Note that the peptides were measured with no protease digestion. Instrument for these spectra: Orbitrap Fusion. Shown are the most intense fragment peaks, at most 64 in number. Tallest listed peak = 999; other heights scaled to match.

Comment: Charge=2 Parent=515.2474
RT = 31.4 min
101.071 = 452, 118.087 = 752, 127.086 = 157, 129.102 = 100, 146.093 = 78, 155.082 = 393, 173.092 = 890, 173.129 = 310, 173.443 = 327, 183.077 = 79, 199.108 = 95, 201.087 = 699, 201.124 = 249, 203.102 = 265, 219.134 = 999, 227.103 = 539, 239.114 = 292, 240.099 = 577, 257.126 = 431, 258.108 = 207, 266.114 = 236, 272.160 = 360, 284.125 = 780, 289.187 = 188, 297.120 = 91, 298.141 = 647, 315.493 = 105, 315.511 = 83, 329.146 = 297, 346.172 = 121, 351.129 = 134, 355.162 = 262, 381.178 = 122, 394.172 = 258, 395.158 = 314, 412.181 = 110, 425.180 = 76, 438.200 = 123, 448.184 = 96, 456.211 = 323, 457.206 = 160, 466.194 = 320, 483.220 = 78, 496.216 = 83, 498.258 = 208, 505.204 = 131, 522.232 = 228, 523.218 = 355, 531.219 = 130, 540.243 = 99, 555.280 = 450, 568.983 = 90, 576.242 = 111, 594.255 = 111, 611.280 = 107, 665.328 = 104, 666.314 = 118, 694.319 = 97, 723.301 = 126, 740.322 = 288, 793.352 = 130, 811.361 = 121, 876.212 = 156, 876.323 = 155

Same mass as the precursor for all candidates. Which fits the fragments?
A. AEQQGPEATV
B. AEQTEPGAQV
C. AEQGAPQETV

Option A.

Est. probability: 99%
Peak identities:
101.071 → imm. Q
118.087 → y1
173.092 → a2
183.077 → b2-H2O
201.087 → b2
201.124 → y2-H2O
219.134 → y2
266.114 → internal-GPE-H2O
272.160 → y3-H2O
284.125 → internal-GPE
298.141 → internal-PEA
329.146 → b3
355.162 → internal-GPEA
412.181 → internal-QGPE
457.206 → b4
496.216 → b5-H2O
498.258 → y5-H2O
555.280 → y6-H2O
594.255 → b6-NH3
611.280 → b6
723.301 → b7-NH3
740.322 → b7
793.352 → b8-H2O
811.361 → b8